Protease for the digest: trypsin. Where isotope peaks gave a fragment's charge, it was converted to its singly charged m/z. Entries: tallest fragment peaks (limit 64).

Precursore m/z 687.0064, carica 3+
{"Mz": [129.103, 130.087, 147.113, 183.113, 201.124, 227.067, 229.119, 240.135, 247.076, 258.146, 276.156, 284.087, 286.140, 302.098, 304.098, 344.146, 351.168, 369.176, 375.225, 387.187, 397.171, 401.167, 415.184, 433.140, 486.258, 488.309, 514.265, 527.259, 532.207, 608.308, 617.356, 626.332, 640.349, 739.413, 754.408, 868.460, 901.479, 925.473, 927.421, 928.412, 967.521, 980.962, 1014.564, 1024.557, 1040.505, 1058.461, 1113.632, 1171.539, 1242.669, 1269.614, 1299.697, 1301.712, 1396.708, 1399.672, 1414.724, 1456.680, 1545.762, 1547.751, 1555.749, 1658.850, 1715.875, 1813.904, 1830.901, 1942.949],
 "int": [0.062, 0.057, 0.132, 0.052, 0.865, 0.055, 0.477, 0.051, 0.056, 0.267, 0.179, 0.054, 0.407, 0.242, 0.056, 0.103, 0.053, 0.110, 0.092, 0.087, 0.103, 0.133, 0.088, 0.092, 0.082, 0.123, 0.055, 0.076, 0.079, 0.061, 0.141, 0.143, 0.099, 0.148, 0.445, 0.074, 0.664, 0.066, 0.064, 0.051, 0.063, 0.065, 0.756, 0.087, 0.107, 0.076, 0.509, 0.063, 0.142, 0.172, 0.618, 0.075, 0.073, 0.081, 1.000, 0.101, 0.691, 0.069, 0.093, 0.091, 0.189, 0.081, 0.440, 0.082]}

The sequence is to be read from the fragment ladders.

Neutral mass 2057.997 Da (precursor m/z 687.0064, 3+).

The y ladder begins at 19.018 (water plus a proton) and is read from the C-terminus:
y1 147.113: +128.095 = K
y2 276.156: +129.043 = E
y3 375.225: +99.069 = V
y4 488.309: +113.084 = L/I
y5 617.356: +129.047 = E
y6 754.408: +137.052 = H
y7 901.479: +147.071 = F
y8 1014.564: +113.085 = L/I
y9 1113.632: +99.068 = V
y10 1242.669: +129.037 = E
y11 1299.697: +57.028 = G
y12 1414.724: +115.027 = D
y13 1545.762: +131.038 = M
y14 1658.850: +113.088 = L/I
y15 1715.875: +57.025 = G
y16 1830.901: +115.026 = D
From: last y ion; to: whole peptide (MH+); difference: 228.10 = perhaps D + L/I, or E + V, or M + P, or N + N (order unknown)

We read the b series from the N-terminus, starting from a proton (1.007):
b2 229.119: +228.112 = perhaps D + L/I, or E + V, or M + P (order unknown)
b3 344.146: +115.027 = D
b4 401.167: +57.021 = G

From these steps alone: [228.112]DGLMDGEVLFHELVEK. I and L are not distinguished.

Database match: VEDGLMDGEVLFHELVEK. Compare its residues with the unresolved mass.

VE accounts for the 228.112 gap (calc. 228.111).
Total: 2057.998 Da calculated, 2057.997 Da from the precursor.

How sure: firm, 99%
Annotation: 147.113 y1 +K | 276.156 y2 +E | 375.225 y3 +V | 488.309 y4 +L | 617.356 y5 +E | 754.408 y6 +H | 901.479 y7 +F | 1014.564 y8 +L | 1113.632 y9 +V | 1242.669 y10 +E | 1299.697 y11 +G | 1414.724 y12 +D | 1545.762 y13 +M | 1658.850 y14 +L | 1715.875 y15 +G | 1830.901 y16 +D | 229.119 b2 +VE | 344.146 b3 +D | 401.167 b4 +G | 129.103 y1-H2O | 130.087 y1-NH3 | 258.146 y2-H2O | 1396.708 y12-H2O | 201.124 a2 | 247.076 int MD | 284.087 int EDG-H2O | 286.140 int DGL | 302.098 int EDG | 304.098 int MDG | 415.184 int EDGL | 433.140 int MDGE | 527.259 int LFHE